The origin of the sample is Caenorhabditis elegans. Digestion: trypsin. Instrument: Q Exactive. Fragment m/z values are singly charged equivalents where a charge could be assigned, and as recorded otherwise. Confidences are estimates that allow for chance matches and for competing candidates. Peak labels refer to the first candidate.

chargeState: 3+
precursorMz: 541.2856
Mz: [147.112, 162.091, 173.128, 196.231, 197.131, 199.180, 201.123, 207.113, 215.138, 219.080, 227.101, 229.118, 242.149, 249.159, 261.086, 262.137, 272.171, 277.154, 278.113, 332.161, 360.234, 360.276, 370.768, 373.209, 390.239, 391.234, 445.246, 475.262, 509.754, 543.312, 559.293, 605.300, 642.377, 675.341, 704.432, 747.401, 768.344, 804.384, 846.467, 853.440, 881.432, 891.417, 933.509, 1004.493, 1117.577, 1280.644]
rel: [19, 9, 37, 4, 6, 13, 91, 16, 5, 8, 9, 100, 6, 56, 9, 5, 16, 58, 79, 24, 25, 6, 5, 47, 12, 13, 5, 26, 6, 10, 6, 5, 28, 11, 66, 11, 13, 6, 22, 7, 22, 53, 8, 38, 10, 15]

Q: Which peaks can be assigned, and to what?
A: 147.11 y1 | 201.12 a2 | 229.12 b2 | 360.23 y3 | 390.24 internal-LYL | 475.26 y4 | 559.29 y10 2+ | 675.34 y6 | 804.38 y7 | 891.42 y8 | 1004.49 y9 | 1117.58 y10 | 1280.64 y11

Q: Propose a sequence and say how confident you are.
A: VELYLLSEAEN(+0.98)GRK (confidence 99%)

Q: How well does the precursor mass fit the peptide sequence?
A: The m/z calculates to 541.2859, so the error is -0.6 ppm.

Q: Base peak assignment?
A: The peak at m/z 229.118 comes from b2, that is, the first 2 residues (VE), charge 1+.

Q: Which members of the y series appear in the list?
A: y1, y3, y4, y6, y7, y8, y9, y10 and y11.